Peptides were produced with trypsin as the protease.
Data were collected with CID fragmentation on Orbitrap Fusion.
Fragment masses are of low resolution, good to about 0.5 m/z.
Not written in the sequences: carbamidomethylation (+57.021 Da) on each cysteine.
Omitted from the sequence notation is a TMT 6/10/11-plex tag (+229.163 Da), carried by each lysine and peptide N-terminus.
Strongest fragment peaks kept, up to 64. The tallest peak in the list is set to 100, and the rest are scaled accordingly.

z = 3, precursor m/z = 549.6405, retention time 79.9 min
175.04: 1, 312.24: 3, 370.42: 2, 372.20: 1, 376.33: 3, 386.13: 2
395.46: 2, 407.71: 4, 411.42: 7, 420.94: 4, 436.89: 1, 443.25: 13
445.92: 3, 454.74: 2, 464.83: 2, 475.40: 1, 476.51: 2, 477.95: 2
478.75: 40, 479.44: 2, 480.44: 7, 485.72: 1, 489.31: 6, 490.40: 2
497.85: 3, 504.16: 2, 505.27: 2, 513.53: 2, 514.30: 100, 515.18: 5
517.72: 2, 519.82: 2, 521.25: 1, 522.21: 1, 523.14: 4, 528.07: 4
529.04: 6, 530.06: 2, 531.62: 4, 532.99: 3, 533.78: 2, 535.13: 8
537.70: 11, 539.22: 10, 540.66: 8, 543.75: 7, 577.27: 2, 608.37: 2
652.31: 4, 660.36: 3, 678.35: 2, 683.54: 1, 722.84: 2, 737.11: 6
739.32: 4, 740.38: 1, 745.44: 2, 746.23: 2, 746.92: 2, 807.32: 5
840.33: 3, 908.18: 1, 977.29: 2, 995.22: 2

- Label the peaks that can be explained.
  312.24: y2
539.22: y4
652.31: y5
739.32: y6
840.33: y7
678.35: b4
807.32: b5
454.74: b6²⁺
660.36: b4-H2O
740.38: y6 iso1

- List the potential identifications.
  LFSTETSLQVHR
P(correct): 0.99

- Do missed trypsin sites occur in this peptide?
  No missed cleavages.